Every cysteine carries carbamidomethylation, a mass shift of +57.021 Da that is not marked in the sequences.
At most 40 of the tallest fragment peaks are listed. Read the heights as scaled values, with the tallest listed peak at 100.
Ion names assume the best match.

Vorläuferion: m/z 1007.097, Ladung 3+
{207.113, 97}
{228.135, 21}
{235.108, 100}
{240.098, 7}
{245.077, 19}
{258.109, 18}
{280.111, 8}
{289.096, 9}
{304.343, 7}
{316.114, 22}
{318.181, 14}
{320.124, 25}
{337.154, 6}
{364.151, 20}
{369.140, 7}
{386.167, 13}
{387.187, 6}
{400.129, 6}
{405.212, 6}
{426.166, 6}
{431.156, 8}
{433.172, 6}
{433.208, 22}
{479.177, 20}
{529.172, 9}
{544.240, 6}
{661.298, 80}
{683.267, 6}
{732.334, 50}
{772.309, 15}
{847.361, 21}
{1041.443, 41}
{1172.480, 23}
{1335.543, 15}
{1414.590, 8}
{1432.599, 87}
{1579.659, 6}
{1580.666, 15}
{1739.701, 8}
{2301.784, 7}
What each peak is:
* 661.298 = y5
* 732.334 = y6
* 847.361 = y7
* 1041.443 = y9
* 1172.480 = y10
* 1335.543 = y11
* 1432.599 = y12
* 1579.659 = y13
* 1739.701 = y14
* 235.108 = b2
* 364.151 = b3
* 479.177 = b4
* 683.267 = b6
* 387.187 = y3-NH3
* 1414.590 = y12-H2O
* 207.113 = a2
* 228.135 = internal VQ
* 240.098 = internal QE-H2O
* 245.077 = internal ED
* 258.109 = internal QE
* 289.096 = internal QC
* 316.114 = internal AED
* 318.181 = internal FGL
* 320.124 = internal DFG
* 386.167 = internal QEQ
* 433.208 = internal DFGL
Possible peptides:
1. YAEDFGLVQEQCFPYMGHDAPCQEK (high, 99%)
Calculated monoisotopic mass: 3018.2623 Da; Backbone bonds with an ion: 13 of 24; Order not shown by the fragments: Y1-A2, F5-G6, L7-Q11, G17-H18, P21-K25

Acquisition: Cleaved with trypsin. The instrument used was Q Exactive.